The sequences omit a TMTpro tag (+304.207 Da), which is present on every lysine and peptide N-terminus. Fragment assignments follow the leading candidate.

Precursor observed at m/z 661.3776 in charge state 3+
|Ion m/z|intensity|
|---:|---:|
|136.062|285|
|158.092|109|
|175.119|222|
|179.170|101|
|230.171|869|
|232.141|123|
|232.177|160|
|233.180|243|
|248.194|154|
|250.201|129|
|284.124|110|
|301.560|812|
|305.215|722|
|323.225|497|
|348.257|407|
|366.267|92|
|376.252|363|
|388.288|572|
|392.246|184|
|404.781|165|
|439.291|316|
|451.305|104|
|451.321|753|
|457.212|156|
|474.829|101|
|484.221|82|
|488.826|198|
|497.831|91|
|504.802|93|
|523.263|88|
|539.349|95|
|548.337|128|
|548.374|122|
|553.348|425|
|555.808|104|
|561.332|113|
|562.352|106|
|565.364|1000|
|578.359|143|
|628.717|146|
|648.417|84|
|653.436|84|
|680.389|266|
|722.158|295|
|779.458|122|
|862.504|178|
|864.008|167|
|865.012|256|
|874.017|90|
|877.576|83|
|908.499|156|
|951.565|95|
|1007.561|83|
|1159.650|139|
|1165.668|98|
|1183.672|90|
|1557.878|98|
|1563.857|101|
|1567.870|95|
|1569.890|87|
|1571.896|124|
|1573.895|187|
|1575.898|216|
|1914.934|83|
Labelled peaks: 451.32 (y1 +K), 565.36 (y2 +N), 680.39 (y3 +D), 779.46 (y4 +V), 908.50 (y5 +E), 1007.56 (y6 +V), 376.25 (b1 +A), 404.78 (b2++ +K), 548.34 (y2-NH3), 877.58 (b3-H3PO4), 439.29 (b3-H3PO4++), 488.83 (b4-H3PO4++), 553.35 (b5-H3PO4++), 348.26 (a1), 628.72 (p-H3PO4+++), 305.22 (cleaved tag)
Best match: AKS[Phospho]VEVDNK, probability 99%
Modified residues: phosphorylation on S3; Matched intensity: 38%; Bonds covered: 8 of 8; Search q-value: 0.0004; Protein: UBX domain-containing protein 2A (Ubxn2a, Q99KJ0); Species: Mus musculus; Order not fixed by the main ion series: none

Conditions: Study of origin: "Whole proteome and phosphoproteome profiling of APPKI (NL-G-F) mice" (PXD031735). The sample was sourced from Mus musculus. Brains lysed, digested, labeled with 16 TMT tags and pooled; basic pH RP fractionation, 95% phosphopeptide enrichment and 5% whole proteome; nano-LC 2.5 h (proteome) or 4 h (phospho) gradient on Q Exactive HF. Sample details: material: brain. Digestion of the proteins employed trypsin. Run on Q Exactive HF, fragmented with HCD.